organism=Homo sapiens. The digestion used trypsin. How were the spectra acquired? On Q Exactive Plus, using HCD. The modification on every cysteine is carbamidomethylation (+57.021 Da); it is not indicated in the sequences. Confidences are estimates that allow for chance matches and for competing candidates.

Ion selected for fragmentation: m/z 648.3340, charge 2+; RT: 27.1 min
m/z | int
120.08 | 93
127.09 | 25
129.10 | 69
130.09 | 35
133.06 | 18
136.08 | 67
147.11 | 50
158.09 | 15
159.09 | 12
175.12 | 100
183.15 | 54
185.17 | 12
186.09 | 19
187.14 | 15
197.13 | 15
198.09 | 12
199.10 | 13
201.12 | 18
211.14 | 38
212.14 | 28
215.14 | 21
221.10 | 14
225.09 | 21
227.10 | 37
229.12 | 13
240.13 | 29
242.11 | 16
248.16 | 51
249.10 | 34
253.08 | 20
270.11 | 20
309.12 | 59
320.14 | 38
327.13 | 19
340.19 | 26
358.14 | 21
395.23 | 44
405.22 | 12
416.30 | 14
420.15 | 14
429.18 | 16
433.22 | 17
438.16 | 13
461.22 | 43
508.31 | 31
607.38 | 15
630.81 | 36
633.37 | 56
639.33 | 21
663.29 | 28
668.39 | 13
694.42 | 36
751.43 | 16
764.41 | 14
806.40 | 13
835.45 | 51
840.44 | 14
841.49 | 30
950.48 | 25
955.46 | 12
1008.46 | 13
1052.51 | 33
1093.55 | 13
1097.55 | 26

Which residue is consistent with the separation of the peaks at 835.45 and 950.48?
The difference is 115.03, which corresponds to aspartate (D), residue mass 115.03.

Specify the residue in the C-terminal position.
It is arginine (R).

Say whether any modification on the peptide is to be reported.
Yes, the following: acetylation on the N-terminus.

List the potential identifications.
[Acetyl]-RFDAMPFTLR
Chance of being right: 0.90

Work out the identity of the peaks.
120.08 → imm F
158.09 → y1-NH3
175.12 → y1
433.22 → a3
461.22 → b3
633.37 → y5
639.33 → p-H2O^2
663.29 → b5
764.41 → y6
835.45 → y7
950.48 → y8
1008.46 → b8
1097.55 → y9

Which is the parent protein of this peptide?
Proliferation-associated protein 2G4 (PA2G4, Q9UQ80), residues 272 to 281.

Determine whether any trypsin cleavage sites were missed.
1, after R1.

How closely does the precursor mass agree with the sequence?
The calculated value is m/z 648.3319, and the resulting error is +3.3 ppm.

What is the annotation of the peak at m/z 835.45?
m/z 835.45 is due to y7, that is, the last 7 residues (AMPFTLR), charge 1+.